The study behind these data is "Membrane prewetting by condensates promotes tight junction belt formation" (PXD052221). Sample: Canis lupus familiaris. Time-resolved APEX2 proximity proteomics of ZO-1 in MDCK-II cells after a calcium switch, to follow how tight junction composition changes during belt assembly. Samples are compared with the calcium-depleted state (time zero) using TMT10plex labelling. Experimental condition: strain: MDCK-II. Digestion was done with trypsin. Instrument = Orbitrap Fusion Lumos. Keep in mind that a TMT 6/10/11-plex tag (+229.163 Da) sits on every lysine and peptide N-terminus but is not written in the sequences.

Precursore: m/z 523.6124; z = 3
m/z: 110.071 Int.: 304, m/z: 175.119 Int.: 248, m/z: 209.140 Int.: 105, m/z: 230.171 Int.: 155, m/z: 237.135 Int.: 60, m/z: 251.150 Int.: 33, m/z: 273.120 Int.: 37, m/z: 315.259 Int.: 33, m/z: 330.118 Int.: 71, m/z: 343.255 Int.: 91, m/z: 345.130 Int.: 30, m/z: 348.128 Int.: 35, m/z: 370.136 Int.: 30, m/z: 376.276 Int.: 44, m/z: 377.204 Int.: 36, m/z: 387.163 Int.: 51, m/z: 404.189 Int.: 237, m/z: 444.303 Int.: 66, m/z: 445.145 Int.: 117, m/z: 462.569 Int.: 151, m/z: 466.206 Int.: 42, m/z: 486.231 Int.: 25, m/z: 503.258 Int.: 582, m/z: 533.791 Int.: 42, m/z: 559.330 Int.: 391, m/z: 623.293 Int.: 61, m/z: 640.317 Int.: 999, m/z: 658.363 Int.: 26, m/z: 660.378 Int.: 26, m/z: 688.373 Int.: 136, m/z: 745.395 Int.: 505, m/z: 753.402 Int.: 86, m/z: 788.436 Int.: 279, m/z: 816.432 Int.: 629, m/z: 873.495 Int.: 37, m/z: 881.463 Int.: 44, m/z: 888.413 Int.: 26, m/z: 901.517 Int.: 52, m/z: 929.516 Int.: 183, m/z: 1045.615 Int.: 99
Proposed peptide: LTDEGAIHVNDR
Conf.: very strong, 99%
PTMs: only the fixed ones
Calculated monoisotopic mass: 1567.8157 Da
Intensity explained: 89%
Backbone bonds with an ion: 10 of 11
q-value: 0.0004
Protein: SEC24 homolog B, COPII coat complex component (SEC24B, A0A8C0TJA7)
Position in protein: 1117-1128
Order not fixed by the main ion series: N10-D11
Marked peaks: {"imm H": 110.071, "y1": 175.119, "int HV-CO": 209.140, "cleaved tag": 230.171, "int HV": 237.135, "int IH": 251.150, "y2-NH3": 273.120, "a1": 315.259, "b1": 343.255, "y6++": 377.204, "y3-NH3": 387.163, "y3": 404.189, "b2": 444.303, "int HVND": 466.206, "y4-NH3": 486.231, "y4": 503.258, "b8++": 533.791, "b3": 559.330, "y5-NH3": 623.293, "y5": 640.317, "a4": 660.378, "b4": 688.373, "b5": 745.395, "y6": 753.402, "a6": 788.436, "b6": 816.432, "y8": 881.463, "a7": 901.517, "b7": 929.516}